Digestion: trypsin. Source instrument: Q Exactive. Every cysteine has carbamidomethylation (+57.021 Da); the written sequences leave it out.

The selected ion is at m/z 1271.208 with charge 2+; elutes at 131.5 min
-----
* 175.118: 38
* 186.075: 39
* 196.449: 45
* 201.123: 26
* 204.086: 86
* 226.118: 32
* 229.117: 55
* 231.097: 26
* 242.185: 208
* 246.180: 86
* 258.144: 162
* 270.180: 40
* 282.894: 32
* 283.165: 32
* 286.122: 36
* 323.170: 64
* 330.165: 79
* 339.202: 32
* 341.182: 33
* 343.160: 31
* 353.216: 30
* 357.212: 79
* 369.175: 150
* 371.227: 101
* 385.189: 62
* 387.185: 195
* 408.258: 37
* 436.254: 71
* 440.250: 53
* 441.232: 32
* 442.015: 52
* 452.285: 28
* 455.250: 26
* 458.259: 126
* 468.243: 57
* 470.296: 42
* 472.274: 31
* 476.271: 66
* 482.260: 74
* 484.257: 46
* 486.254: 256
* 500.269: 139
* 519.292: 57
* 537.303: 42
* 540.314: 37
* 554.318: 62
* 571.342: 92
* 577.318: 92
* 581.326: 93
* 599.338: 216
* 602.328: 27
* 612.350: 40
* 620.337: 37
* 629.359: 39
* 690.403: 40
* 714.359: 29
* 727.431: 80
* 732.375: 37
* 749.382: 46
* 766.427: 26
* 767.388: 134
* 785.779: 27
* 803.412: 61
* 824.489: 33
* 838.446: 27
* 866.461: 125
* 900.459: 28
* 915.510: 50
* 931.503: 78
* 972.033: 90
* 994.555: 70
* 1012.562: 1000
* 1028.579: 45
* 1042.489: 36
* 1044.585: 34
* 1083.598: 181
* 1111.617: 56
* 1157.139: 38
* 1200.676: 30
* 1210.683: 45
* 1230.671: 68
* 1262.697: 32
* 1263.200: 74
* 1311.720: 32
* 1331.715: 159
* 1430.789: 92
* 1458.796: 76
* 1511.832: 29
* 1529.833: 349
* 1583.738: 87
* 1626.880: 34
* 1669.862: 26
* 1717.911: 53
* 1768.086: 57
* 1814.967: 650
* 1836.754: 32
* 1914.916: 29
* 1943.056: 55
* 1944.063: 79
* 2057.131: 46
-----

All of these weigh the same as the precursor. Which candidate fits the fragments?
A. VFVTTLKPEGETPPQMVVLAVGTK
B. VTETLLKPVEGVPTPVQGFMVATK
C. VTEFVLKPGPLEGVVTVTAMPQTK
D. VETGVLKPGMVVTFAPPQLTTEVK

It's D: VETGVLKPGMVVTFAPPQLTTEVK.

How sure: 98%
Labelled peaks: 201.123: a2; 226.118: internal-PQ; 229.117: b2; 231.097: internal-ET; 242.185: internal-LK; 246.180: y2; 258.144: internal-TGV; 270.180: internal-GVL; 286.122: internal-PGM; 323.170: internal-PPQ; 330.165: b3; 339.202: internal-PQL; 357.212: y3-H2O; 369.175: b4-H2O; 371.227: internal-TGVL; 385.189: internal-PGMV; 387.185: b4; 436.254: internal-PPQL; 440.250: internal-PQLT; 458.259: y4-H2O; 468.243: b5-H2O; 476.271: y4; 484.257: internal-PGMVV; 486.254: b5; 537.303: internal-PPQLT; 571.342: a6; 577.318: y5; 581.326: b6-H2O; 599.338: b6; 690.403: y6; 727.431: b7; 824.489: b8; 915.510: y8; 972.033: y18²⁺; 1028.579: y19²⁺; 1083.598: y10; 1111.617: b11; 1157.139: y22²⁺; 1210.683: b12; 1230.671: y11; 1262.697: precursor-NH3²⁺; 1263.200: precursor-NH3²⁺ iso1; 1311.720: b13; 1331.715: y12; 1430.789: y13; 1458.796: b14; 1511.832: b15-H2O; 1529.833: b15; 1626.880: b16; 1717.911: y16; 1814.967: y17; 1943.056: y18; 1944.063: y18 iso1